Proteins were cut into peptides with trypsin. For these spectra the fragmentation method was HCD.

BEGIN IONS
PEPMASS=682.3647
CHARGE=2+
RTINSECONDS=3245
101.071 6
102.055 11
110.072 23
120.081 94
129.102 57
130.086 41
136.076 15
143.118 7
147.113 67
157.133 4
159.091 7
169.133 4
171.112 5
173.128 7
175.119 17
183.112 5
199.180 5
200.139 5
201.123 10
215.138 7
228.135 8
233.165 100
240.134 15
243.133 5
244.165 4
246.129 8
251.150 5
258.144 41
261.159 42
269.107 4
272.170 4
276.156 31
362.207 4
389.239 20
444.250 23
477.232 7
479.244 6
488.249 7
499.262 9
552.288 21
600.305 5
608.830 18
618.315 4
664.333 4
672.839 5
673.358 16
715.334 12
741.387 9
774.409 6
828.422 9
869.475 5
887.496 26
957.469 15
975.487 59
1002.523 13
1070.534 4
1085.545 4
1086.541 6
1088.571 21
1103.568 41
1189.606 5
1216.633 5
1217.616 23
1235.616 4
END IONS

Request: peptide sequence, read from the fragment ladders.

The 2+ precursor at m/z 682.3647 corresponds to a neutral mass of 1362.715 Da.

y-ion series, C-terminus onward, starting at 19.018 (water plus a proton):
y1 147.113: +128.095 = K
y2 276.156: +129.043 = E
y3 389.239: +113.083 = L/I
y5 618.315: +229.076 = possibly D + N
y6 774.409: +156.094 = R
y7 887.496: +113.087 = L/I
y8 1002.523: +115.027 = D
y9 1103.568: +101.045 = T
Gap from the last y ion to MH+: 260.15 = possibly F + L/I

b ladder (N-terminus first), start = proton (1.007):
b2 261.159: +260.152 = possibly F + L/I
b3 362.207: +101.048 = T
b4 477.232: +115.025 = D
b 975.487: +498.255 = unidentified residues
b 1088.571: +113.084 = L/I
b 1217.616: +129.045 = E
How far from the last b ion to MH+ minus water? 128.10 = K

These steps get as far as (260.152 Da)TDLR(229.076 Da)LEK, leaving the gaps open. Leu and Ile weigh the same, so both are written L.

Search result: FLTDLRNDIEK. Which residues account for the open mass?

FL accounts for the 260.152 gap (calc. 260.152).
ND accounts for the 229.076 gap (calc. 229.070).
Calculated mass 1362.714 Da; observed 1362.715 Da.

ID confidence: 99%
Fragment assignments:
| m/z | ion |
|---|---|
| 233.17 | a2 |
| 120.08 | F immonium |
| 147.11 | y1 |
| 975.49 | b8 |
| 129.10 | y1-18 |
| 261.16 | b2 |
| 258.14 | y2-18 |
| 1103.57 | y9 |
| 130.09 | y1-17 |
| 276.16 | y2 |
| 887.50 | y7 |
| 1217.62 | b10 |
| 444.25 | y7^2+ |
| 552.29 | y9^2+ |
| 1088.57 | b9 |
| 389.24 | y3 |
| 608.83 | y10^2+ |
| 673.36 | precursor-18^2+ |
| 957.47 | b8-18 |
| 1002.52 | y8 |
| 102.06 | E immonium |
| 499.26 | internal DLRN |
| 215.14 | internal LT |
| 488.25 | b8^2+ |
| 477.23 | b4 |
| 1086.54 | y9-17 |
| 479.24 | b8-18^2+ |
| 774.41 | y6 |
| 869.48 | y7-18 |
| 243.13 | internal IE |
| 618.32 | y5 |
| 362.21 | b3 |